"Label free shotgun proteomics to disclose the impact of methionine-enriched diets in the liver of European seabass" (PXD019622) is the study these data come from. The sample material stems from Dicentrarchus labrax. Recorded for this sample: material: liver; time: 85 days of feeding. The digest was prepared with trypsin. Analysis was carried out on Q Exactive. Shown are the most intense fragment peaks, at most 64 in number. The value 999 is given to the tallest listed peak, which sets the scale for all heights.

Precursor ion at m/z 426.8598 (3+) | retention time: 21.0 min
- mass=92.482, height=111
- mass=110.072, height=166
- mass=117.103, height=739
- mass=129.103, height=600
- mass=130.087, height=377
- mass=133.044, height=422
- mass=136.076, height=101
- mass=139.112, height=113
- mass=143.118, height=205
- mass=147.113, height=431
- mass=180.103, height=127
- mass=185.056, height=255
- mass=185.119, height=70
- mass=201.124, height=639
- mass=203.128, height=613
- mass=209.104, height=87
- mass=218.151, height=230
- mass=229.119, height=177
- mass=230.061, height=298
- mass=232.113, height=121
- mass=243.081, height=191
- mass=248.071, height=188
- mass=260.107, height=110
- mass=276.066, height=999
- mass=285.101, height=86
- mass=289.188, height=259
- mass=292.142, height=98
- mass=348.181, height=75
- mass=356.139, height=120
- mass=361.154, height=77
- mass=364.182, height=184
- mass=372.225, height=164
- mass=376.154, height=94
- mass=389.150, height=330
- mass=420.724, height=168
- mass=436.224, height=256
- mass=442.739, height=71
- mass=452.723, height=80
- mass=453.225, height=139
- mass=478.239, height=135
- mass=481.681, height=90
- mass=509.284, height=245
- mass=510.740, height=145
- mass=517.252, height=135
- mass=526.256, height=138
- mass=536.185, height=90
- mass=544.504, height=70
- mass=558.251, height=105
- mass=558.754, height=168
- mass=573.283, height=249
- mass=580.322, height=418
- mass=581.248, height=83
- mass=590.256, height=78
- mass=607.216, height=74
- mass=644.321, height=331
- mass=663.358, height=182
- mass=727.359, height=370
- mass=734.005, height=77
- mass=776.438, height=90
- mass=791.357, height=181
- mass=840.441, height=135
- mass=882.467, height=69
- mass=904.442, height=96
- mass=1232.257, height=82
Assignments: 147.113: y1, 218.151: y2, 289.188: y3, 436.224: y4, 573.283: y5, 644.321: y6, 791.357: y7, 904.442: y8, 452.723: y8^2+, 590.256: y10^2+, 260.107: b2, 129.103: y1-H2O, 130.087: y1-NH3, 201.124: y2-NH3, 372.225: y4-CH4SO, 509.284: y5-CH4SO, 580.322: y6-CH4SO, 727.359: y7-CH4SO, 840.441: y8-CH4SO, 420.724: y8-CH4SO^2+, 558.251: y10-CH4SO^2+, 581.248: y10-H2O^2+, 232.113: a2, 356.139: internal M(ox)AH, 376.154: internal DLM(ox), 389.150: internal C(cam)DL, 536.185: internal C(cam)DLM(ox), 110.072: H immonium, 133.044: C(cam) immonium
Best candidate: VC(cam)DLM(ox)AHM(ox)AAK
Certainty: 99%
Molecular formula: C51H87N15O17S3
Intensity explained: 52%
Bond coverage: 10 of 10
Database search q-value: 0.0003
Precursor neutral mass: 1277.558 Da